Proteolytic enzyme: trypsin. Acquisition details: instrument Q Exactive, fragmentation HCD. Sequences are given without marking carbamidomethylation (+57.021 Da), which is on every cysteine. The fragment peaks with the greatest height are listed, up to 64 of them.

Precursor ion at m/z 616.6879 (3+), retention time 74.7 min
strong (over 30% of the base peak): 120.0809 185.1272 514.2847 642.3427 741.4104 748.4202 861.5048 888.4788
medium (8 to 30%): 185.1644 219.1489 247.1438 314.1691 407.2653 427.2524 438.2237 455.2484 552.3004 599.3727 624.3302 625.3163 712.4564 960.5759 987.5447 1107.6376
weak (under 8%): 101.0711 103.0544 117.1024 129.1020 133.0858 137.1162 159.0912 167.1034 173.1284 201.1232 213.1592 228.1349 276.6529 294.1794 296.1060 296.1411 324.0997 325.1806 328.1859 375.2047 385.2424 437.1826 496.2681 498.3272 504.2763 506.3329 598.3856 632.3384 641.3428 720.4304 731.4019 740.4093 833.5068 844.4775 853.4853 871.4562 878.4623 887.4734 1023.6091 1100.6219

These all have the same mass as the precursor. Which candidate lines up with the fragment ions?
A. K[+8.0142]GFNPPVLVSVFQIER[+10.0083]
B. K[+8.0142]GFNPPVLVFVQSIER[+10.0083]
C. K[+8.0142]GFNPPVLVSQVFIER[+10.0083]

B fits best. b and y ion matches: 13 for A, 17 for B and 13 for C.

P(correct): 99%
Ions assigned: 120.0809 [immonium F], 861.5048 [b8], 642.3427 [y5], 888.4788 [y7], 741.4104 [y6], 514.2847 [y4], 748.4202 [b7], 185.1272 [y1], 960.5759 [b9], 219.1489 [internal VF-28], 185.1644 [internal VL-28], 987.5447 [y8], 455.2484 [b4], 247.1438 [internal VF], 625.3163 [y5-17], 427.2524 [y3], 552.3004 [b5], 1107.6376 [b10], 624.3302 [y5-18], 407.2653 [internal PPVL], 438.2237 [b4-17], 314.1691 [y2], 101.0711 [immonium Q], 506.3329 [internal PPVLV], 294.1794 [internal PPV], 731.4019 [b7-17], 213.1592 [internal VL], 228.1349 [internal VQ], 833.5068 [a8], 844.4775 [b8-17], 325.1806 [b6^2], 201.1232 [internal SI], 1100.6219 [y9], 173.1284 [internal SI-28], 375.2047 [internal FVQ], 276.6529 [b5^2], 871.4562 [y7-17], 720.4304 [a7]